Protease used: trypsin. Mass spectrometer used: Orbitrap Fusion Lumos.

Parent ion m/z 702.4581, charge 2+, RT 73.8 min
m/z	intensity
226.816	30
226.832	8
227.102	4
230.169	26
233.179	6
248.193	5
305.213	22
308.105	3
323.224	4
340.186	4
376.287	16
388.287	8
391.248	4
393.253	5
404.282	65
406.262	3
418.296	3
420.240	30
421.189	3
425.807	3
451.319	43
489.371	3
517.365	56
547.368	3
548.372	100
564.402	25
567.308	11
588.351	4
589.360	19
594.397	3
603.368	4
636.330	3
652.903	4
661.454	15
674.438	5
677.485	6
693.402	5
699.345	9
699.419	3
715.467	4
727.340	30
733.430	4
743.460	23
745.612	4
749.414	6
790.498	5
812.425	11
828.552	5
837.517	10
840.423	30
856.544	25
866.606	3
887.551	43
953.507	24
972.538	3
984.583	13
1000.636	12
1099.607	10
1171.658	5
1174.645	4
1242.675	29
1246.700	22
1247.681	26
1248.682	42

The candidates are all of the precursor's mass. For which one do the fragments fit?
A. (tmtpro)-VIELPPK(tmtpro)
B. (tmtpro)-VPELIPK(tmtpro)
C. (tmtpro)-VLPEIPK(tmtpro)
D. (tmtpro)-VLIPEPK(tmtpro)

C ((tmtpro)-VLPEIPK(tmtpro)).

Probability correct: 99%
Fragment annotation:
  451.319 y1+
  548.372 y2+
  661.454 y3+
  790.498 y4+
  887.551 y5+
  1000.636 y6+
  404.282 b1+
  517.365 b2+
  743.460 b4+
  856.544 b5+
  376.287 a1+
  489.371 a2+
  715.467 a4+
  828.552 a5+
  227.102 internal-PE
  340.186 internal-LPE
  305.213 intact tag